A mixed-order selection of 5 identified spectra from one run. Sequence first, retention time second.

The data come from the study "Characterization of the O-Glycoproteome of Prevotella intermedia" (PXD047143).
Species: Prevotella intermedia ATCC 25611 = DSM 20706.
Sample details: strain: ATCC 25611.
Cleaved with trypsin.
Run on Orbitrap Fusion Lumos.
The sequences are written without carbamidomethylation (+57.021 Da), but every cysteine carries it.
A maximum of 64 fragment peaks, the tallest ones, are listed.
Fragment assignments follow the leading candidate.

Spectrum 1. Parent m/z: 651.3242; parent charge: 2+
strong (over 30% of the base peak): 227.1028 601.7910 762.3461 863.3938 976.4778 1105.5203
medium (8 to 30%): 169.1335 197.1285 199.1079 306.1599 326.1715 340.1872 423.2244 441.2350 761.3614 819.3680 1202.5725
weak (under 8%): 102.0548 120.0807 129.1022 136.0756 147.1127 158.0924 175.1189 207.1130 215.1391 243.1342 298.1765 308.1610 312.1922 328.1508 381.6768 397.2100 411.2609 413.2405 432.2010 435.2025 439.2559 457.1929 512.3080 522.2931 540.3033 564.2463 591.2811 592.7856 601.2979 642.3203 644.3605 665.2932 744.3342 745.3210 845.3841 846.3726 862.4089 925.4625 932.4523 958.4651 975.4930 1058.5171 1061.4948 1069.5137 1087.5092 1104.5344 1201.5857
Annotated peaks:
- y1 +R, 175.1189
- y2 +M, 306.1599
- y3 +E, 435.2025
- y4 +Q[Deamidated], 564.2463
- y5 +T, 665.2932
- y6 +P, 762.3461
- y6(2+), 381.6768
- y7 +T, 863.3938
- y7(2+), 432.2010
- y8 +I, 976.4778
- y9 +E, 1105.5203
- y10 +P, 1202.5725
- y10(2+), 601.7910
- b2 +VP, 197.1285
- b3 +E, 326.1715
- b4 +I, 439.2559
- b5 +T, 540.3033
- y1-NH3, 158.0924
- y6-H2O, 744.3342
- y6-NH3, 745.3210
- y7-H2O, 845.3841
- y7-NH3, 846.3726
- y8-H2O, 958.4651
- y9-H2O, 1087.5092
- y10-H2O(2+), 592.7856
- b3-H2O, 308.1610
- b5-H2O, 522.2931
- a2, 169.1335
- a3, 298.1765
- a4, 411.2609
- a5, 512.3080
- prec-H2O(2+), 642.3203
- internal TP, 199.1079
- internal IT, 215.1391
- internal PE, 227.1028
- internal EI, 243.1342
- internal ITP, 312.1922
- internal PTQ[Deamidated], 328.1508
- internal PEI, 340.1872
- internal ITPT, 413.2405
- internal PEIT, 441.2350
- internal PTQ[Deamidated]E, 457.1929
- imm. E, 102.0548
Leading candidate: VPEITPTQ[Deamidated]EMR (0.99)
Recorded at 31.5 min

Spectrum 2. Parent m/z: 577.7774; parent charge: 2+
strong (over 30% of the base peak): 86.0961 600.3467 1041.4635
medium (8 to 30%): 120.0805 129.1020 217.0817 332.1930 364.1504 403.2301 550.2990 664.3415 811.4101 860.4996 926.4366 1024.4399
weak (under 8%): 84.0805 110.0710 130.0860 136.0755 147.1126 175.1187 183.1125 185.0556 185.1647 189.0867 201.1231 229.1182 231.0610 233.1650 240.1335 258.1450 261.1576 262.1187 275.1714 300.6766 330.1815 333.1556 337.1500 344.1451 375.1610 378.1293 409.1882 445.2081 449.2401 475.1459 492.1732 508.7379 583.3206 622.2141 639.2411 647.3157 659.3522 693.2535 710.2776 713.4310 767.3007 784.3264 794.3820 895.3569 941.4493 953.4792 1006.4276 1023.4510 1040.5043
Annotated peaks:
- y1 +K, 147.1126
- y2 +Q, 275.1714
- y3 +G, 332.1930
- y4 +A, 403.2301
- y5 +F, 550.2990
- y6 +N, 664.3415
- y7 +F, 811.4101
- y8 +D, 926.4366
- y9 +N[Deamidated], 1041.4635
- b2 +IN[Deamidated], 229.1182
- b3 +D, 344.1451
- y1-H2O, 129.1020
- y1-NH3, 130.0860
- y2-NH3, 258.1450
- y6-NH3, 647.3157
- y7-NH3, 794.3820
- y9-H2O, 1023.4510
- y9-NH3, 1024.4399
- a2, 201.1231
- internal N[Deamidated]D, 231.0610
- internal FN, 262.1187
- internal NFA, 333.1556
- internal N[Deamidated]DF, 378.1293
- internal FNF, 409.1882
- internal N[Deamidated]DFN, 492.1732
- imm. K-NH3, 84.0805
- imm. L/I, 86.0961
- imm. F, 120.0805
Leading candidate: IN[Deamidated]DFNFAGQK (0.99)
Recorded at 34.8 min

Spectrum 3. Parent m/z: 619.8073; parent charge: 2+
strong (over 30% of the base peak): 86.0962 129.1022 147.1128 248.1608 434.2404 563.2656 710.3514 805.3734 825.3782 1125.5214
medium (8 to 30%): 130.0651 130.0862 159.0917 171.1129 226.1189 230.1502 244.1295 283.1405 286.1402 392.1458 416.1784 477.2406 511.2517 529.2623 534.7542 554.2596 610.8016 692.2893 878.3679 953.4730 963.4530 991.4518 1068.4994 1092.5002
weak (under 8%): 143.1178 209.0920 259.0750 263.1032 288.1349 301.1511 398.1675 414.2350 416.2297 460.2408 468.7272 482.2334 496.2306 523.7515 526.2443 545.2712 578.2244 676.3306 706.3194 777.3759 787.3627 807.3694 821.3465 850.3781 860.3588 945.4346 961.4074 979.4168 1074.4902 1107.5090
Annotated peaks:
- y1 +K, 147.1128
- y2 +T, 248.1608
- y3 +W, 434.2404
- y5 +FE, 710.3514
- y6 +D, 825.3782
- y7 +K, 953.4730
- y7(2+), 477.2406
- y8 +D, 1068.4994
- y8(2+), 534.7542
- y9 +G, 1125.5214
- y9(2+), 563.2656
- b2 +IG, 171.1129
- b3 +D, 286.1402
- b4 +K, 414.2350
- b5 +D, 529.2623
- b6 +F, 676.3306
- b7 +E, 805.3734
- b8 +W, 991.4518
- b8(2+), 496.2306
- b9 +T, 1092.5002
- y1-H2O, 129.1022
- y1-NH3, 130.0862
- y2-H2O, 230.1502
- y3-H2O, 416.2297
- y4-H2O, 545.2712
- y6-H2O, 807.3694
- y7-NH3(2+), 468.7272
- y8-NH3(2+), 526.2443
- y9-H2O, 1107.5090
- y9-H2O(2+), 554.2596
- b5-H2O, 511.2517
- b7-H2O, 787.3627
- b9-H2O, 1074.4902
- a2, 143.1178
- a7, 777.3759
- a8, 963.4530
- prec-H2O(2+), 610.8016
- internal DK, 244.1295
- internal DF, 263.1032
- internal WT, 288.1349
- internal GDK, 301.1511
- internal DFE, 392.1458
- internal GDKD, 416.1784
- internal DFEW, 578.2244
- imm. L/I, 86.0962
- imm. W, 159.0917
Leading candidate: IGDKDFEWTK (0.99)
Recorded at 29.2 min

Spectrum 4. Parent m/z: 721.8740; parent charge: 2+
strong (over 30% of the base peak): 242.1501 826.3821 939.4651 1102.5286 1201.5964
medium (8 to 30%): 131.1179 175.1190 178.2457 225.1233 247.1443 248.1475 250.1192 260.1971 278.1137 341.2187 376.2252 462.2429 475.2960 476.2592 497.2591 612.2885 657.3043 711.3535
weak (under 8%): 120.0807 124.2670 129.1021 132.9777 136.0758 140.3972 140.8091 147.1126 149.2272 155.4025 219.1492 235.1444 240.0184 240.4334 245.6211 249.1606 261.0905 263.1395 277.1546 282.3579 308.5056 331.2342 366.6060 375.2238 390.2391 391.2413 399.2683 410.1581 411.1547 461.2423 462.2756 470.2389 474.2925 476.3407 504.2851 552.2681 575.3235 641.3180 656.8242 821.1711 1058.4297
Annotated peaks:
- y1 +R, 175.1190
- y4 +GQH, 497.2591
- y5 +N[Deamidated], 612.2885
- y6 +V, 711.3535
- y7 +D, 826.3821
- y8 +L, 939.4651
- y8(2+), 470.2389
- y9 +Y, 1102.5286
- y10 +V, 1201.5964
- b2 +LQ, 242.1501
- b3 +V, 341.2187
- b4 +Y, 504.2851
- y11-NH3(2+), 656.8242
- b2-NH3, 225.1233
- internal VY-CO, 235.1444
- internal YL-CO, 249.1606
- internal VY, 263.1395
- internal YL, 277.1546
- internal VYL, 376.2252
- imm. Y, 136.0758
Leading candidate: LQVYLDVN[Deamidated]GQHR (0.99)
Recorded at 32.1 min

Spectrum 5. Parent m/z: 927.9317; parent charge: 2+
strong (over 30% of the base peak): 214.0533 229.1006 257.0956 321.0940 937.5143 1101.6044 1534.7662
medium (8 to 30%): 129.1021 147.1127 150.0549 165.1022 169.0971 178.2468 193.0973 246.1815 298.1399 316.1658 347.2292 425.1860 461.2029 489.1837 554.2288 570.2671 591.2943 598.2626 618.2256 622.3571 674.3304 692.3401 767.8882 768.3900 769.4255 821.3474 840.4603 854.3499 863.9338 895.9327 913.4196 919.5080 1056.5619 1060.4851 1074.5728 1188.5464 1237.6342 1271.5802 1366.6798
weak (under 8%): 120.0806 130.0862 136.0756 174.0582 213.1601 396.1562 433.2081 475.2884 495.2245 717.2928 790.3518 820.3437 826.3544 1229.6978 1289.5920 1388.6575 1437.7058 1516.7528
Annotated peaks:
- y1 +K, 147.1127
- y2 +V, 246.1815
- y3 +T, 347.2292
- y4 +Q, 475.2884
- y5 +F, 622.3571
- y6 +F, 769.4255
- y7 +A, 840.4603
- y8 +P, 937.5143
- y9 +H, 1074.5728
- y10 +Y, 1237.6342
- y11 +E, 1366.6798
- y12 +A, 1437.7058
- y13 +P, 1534.7662
- y13(2+), 767.8882
- b1 +[Acetyl]-M, 174.0582
- b2 +M[Oxidation], 321.0940
- b4 +PA, 489.1837
- b5 +E, 618.2256
- y1-H2O, 129.1021
- y1-NH3, 130.0862
- y8-H2O, 919.5080
- y9-H2O, 1056.5619
- y13-H2O, 1516.7528
- b2-CH4SO, 257.0956
- b4-CH4SO, 425.1860
- b5-CH4SO, 554.2288
- b6-CH4SO, 717.2928
- b7-CH4SO, 854.3499
- prec-CH4SO(2+), 895.9327
- internal PA, 169.0971
- internal PAE, 298.1399
- internal PAF, 316.1658
- internal PAEY, 461.2029
- internal PAFFQ, 591.2943
- internal PAEYH, 598.2626
- internal PAFFQT, 692.3401
- imm. F, 120.0806
- imm. Y, 136.0756
- y13(2+) M+1, 768.3900
Leading candidate: [Acetyl]-MM[Oxidation]PAEYHPAFFQTVK (0.85); or other (0.15)
Recorded at 39.3 min